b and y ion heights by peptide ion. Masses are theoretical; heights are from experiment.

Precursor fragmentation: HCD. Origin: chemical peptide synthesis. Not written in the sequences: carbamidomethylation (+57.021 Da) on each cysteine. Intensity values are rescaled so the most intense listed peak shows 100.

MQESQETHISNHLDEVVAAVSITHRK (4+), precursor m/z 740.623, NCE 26
147.113: 10 [y_1]
147.429: 3 [y_3^3]
260.106: 24 [b_2]
371.222: 5 [y_6^2]
389.149: 8 [b_3]
420.756: 3 [y_7^2]
440.273: 3 [y_3]
491.793: 3 [y_9^2]
541.320: 8 [y_4]
541.327: 8 [y_10^2]
590.862: 2 [y_11^2]
654.405: 6 [y_5]
659.971: 6 [b_17^3]
740.351: 100 [b_20^3]
743.070: 6 [y_20^3]
769.362: 3 [b_21^3]
769.438: 4 [y_14^2]
786.084: 3 [y_21^3]
825.862: 3 [b_14^2]
828.770: 3 [y_22^3]
837.968: 3 [y_15^2]
840.505: 5 [y_7]
857.781: 16 [y_23^3]
890.384: 4 [b_15^2]
900.795: 41 [y_24^3]
911.542: 4 [y_8]
938.459: 14 [b_25^3]
939.918: 6 [b_16^2]
943.481: 10 [y_25^3]
982.579: 10 [y_9]
989.452: 4 [b_17^2]
1024.971: 6 [b_18^2]
1060.489: 4 [b_19^2]
1081.648: 3 [y_10]
1110.024: 4 [b_20^2]

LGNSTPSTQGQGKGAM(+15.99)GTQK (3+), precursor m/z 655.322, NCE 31
171.113: 6 [b_2]
285.156: 11 [b_3]
473.235: 3 [b_5]
654.322: 3 [y_13^2]
697.838: 3 [y_14^2]
708.334: 3 [y_7]
746.365: 100 [y_15^2]
796.888: 18 [y_16^2]
840.404: 10 [y_17^2]
897.426: 6 [y_18^2]
925.937: 17 [y_19^2]
1078.531: 2 [y_11]

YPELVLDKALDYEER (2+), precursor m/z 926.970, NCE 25
175.119: 20 [y_1]
261.123: 18 [b_2]
304.162: 37 [y_2]
390.166: 29 [b_3]
433.204: 8 [y_3]
503.250: 33 [b_4]
596.267: 87 [y_4]
602.318: 58 [b_5]
626.314: 6 [y_10^2]
675.849: 10 [y_11^2]
711.294: 27 [y_5]
715.403: 30 [b_6]
732.391: 36 [y_12^2]
796.912: 34 [y_13^2]
824.378: 28 [y_6]
830.429: 38 [b_7]
845.438: 80 [y_14^2]
895.416: 65 [y_7]
958.524: 27 [b_8]
1023.511: 70 [y_8]
1029.562: 18 [b_9]
1138.537: 64 [y_9]
1142.646: 13 [b_10]
1251.622: 100 [y_10]
1257.672: 63 [b_11]
1350.690: 43 [y_11]
1463.774: 16 [y_12]
1549.778: 21 [b_13]
1592.817: 16 [y_13]
1678.821: 6 [b_14]